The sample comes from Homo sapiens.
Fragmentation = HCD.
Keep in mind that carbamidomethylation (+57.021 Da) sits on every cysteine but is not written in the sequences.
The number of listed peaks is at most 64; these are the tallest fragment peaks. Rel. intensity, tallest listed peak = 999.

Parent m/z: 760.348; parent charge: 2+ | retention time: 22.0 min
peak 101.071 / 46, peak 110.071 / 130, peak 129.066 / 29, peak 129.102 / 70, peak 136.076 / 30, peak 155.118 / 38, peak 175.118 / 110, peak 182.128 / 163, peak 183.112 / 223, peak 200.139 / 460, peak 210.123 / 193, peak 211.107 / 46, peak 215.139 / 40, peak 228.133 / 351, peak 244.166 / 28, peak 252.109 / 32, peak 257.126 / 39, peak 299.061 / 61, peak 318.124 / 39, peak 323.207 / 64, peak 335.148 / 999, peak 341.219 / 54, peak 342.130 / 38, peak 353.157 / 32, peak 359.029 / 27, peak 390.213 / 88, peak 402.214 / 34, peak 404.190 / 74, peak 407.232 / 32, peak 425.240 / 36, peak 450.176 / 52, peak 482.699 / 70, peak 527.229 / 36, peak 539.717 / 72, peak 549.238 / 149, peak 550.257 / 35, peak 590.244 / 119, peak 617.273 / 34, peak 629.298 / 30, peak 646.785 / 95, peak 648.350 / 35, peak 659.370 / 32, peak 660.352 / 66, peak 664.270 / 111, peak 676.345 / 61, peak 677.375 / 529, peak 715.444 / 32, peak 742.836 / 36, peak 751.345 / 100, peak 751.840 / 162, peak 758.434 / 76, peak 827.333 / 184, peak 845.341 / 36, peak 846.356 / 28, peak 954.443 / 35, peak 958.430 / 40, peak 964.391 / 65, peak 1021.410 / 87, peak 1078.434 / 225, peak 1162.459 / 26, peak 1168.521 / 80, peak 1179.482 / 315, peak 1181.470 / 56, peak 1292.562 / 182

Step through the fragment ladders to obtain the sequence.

Precursor: m/z 760.348; charge: 2+; neutral mass: 1518.681 Da.

y ladder, starting at 19.018 for water plus a proton, read from the C-terminus:
y1 175.118: +156.100 = R
y2 335.148: +160.030 = C(+57.02)
y3 450.176: +115.028 = D
y4 549.238: +99.062 = V
y5 664.270: +115.032 = D
y6 827.333: +163.063 = Y
y7 964.391: +137.058 = H
y8 1021.410: +57.019 = G
y9 1078.434: +57.024 = G
y10 1179.482: +101.048 = T
y11 1292.562: +113.080 = L/I
The gap from the last y ion to the whole peptide (MH+) is 227.13, which corresponds to a gap (could be A + R, or L/I + N, or Q + V, in either order)

b series, N-terminal end first, starting from the mass of a proton (1.007):
b2 228.133: +227.126 = a gap (could be A + R, or L/I + N, or Q + V, in either order)
b3 341.219: +113.086 = L/I

Reading, N- to C-terminus: [gap 227.126]LTGGHYDVDCR (unresolved stretches are given as masses). Mass does not tell L from I, so L stands for either.

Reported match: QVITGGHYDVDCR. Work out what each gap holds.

QV accounts for the 227.126 gap (calc. 227.127).
Total: 1518.689 Da calculated, 1518.681 Da from the precursor.

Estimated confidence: confident
Fragment ions: 101.07 (a1), 110.07 (immonium H), 136.08 (immonium Y), 175.12 (y1), 200.14 (a2), 210.12 (b2-H2O), 211.11 (b2-NH3), 215.14 (IT internal), 228.13 (b2), 252.11 (GGH internal), 318.12 (y2-NH3), 323.21 (b3-H2O), 335.15 (y2), 341.22 (b3), 353.16 (TGGH internal), 425.24 (b4-NH3), 450.18 (y3), 482.70 (y7++), 539.72 (y9++), 549.24 (y4), 590.24 (y10++), 646.79 (y11++), 664.27 (y5), 676.35 (b7-NH3), 751.35 (parent-H2O++), 751.84 (parent-NH3++), 827.33 (y6), 964.39 (y7), 1021.41 (y8), 1078.43 (y9), 1162.46 (y10-NH3), 1168.52 (b11-NH3), 1179.48 (y10), 1292.56 (y11)